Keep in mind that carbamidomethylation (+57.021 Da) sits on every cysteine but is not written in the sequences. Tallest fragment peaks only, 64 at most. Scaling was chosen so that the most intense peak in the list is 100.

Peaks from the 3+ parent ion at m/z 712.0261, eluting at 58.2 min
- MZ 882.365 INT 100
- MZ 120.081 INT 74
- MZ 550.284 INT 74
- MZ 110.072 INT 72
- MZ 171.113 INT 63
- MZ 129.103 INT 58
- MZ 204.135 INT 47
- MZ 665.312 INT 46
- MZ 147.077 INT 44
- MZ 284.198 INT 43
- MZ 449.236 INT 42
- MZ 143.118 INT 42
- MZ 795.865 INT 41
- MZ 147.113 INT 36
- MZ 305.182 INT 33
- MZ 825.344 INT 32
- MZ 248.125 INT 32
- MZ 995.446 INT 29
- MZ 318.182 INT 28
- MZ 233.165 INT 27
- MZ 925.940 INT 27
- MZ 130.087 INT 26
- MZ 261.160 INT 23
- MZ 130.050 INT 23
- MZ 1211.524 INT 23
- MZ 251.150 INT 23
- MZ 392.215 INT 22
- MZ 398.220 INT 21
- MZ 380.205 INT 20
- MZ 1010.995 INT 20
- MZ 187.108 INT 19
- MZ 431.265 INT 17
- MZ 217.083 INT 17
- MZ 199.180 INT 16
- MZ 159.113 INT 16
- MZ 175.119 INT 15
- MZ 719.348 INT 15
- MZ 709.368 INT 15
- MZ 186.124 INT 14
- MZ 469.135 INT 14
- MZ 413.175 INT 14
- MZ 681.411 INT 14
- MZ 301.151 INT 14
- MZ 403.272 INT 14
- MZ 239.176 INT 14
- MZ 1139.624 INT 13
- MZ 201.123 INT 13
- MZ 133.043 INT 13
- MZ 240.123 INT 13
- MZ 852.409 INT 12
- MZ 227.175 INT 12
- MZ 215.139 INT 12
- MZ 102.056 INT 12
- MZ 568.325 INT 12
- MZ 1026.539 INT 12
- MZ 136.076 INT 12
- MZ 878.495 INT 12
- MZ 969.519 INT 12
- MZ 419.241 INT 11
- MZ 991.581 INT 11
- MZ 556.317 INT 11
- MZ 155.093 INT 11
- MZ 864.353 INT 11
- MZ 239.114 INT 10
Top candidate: LGIFLHK[GG]SELGCDTGSTGK
Conf.: 0.99
Runners-up: -
PTMs: a diglycine remnant of ubiquitin on K7
Elemental formula: C91H148N26O31S
Error: +1.9 ppm
Cleavages seen: 17 of 18
Organism: Homo sapiens
Residues whose order the peaks leave open: S8-E9
Explained peaks: 147.113 is y1, 204.135 is y2, 305.182 is y3, 392.215 is y4, 449.236 is y5, 550.284 is y6, 665.312 is y7, 825.344 is y8, 413.175 is y8++, 882.365 is y9, 995.446 is y10, 1211.524 is y12, 795.865 is y14++, 852.409 is y15++, 925.940 is y16++, 1010.995 is y18++, 171.113 is b2, 284.198 is b3, 431.265 is b4, 681.411 is b6, 1139.624 is b9, 129.103 is y1-H2O, 130.087 is y1-NH3, 186.124 is y2-H2O, 187.108 is y2-NH3, 864.353 is y9-H2O, 143.118 is a2, 403.272 is a4, 217.083 is int. SE, 233.165 is int. IF-CO, 251.150 is int. LH, 261.160 is int. IF, 318.182 is int. GIF, 380.205 is int. HK[GG], 398.220 is int. FLH, 102.056 is Imm-E, 110.072 is Imm-H, 120.081 is Imm-F, 133.043 is Imm-C(cam)

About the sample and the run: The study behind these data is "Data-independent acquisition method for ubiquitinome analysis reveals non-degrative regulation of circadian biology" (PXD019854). Organism(s): Homo sapiens. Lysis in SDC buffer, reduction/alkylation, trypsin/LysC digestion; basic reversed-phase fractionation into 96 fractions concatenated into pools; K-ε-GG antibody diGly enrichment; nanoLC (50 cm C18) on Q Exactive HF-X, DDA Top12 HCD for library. Recorded for this sample: strain: U2OS; material: cells; treatment: MG132 (proteasome inhibitor); dose: 10 µM; time: 4 h; medium: DMEM with 10% fetal bovine serum; extract: diGly (K-ε-GG) antibody enrichment; fraction: pool P2. Digestion of the proteins employed trypsin. The data were collected using HCD fragmentation.